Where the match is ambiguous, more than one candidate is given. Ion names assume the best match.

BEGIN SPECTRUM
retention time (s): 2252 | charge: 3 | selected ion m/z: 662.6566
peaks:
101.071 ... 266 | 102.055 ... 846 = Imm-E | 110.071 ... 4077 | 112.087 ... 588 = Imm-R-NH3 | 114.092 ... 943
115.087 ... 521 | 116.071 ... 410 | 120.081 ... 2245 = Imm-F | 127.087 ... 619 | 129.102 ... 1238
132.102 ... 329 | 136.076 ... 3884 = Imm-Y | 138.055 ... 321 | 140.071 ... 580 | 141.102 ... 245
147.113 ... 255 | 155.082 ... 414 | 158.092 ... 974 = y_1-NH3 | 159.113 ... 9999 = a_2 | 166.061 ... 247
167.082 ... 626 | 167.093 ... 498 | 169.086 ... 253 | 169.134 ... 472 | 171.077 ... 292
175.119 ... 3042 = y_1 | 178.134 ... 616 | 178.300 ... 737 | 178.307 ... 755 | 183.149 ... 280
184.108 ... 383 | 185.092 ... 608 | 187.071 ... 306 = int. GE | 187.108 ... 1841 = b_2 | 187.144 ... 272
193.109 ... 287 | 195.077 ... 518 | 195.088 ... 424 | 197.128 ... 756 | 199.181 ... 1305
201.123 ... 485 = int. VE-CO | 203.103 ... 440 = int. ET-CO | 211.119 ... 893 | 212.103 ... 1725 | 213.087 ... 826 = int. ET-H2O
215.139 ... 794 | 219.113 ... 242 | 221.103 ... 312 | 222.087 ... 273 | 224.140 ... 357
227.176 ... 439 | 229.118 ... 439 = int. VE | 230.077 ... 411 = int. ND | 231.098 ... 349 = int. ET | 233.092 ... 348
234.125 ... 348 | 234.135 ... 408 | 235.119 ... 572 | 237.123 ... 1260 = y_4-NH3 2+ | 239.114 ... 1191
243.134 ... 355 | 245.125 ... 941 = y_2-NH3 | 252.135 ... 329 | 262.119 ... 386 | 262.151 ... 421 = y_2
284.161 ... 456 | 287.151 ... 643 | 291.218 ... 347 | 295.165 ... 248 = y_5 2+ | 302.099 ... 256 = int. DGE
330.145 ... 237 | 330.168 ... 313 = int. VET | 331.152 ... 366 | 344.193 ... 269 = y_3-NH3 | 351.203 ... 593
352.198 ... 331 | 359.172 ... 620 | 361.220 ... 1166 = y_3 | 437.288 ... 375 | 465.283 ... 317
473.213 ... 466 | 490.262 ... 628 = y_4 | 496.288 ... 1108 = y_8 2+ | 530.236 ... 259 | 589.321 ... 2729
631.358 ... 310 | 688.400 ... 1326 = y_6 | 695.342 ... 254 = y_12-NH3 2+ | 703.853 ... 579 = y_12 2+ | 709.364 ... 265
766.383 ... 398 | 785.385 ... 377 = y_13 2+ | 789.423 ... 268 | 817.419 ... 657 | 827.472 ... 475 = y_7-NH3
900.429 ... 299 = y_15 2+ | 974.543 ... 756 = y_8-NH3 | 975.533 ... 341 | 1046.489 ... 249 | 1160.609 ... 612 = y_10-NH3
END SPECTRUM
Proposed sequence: SVETYNDGEFRVVEVSR [confident, 99%]
Precursor error: -0.5 ppm
Matched intensity: 49%
Cleavages seen: 10 of 16
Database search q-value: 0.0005
Organism: Scylla paramamosain
Precursor neutral mass: 1984.948 Da
Stretches of unproven order: S1-V2, E3-T4, N6-E9, F10-R11

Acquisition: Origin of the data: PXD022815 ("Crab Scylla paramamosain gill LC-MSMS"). The sample was taken from Scylla paramamosain. Protein cleavage by trypsin. These are HCD spectra acquired on Orbitrap Fusion Lumos.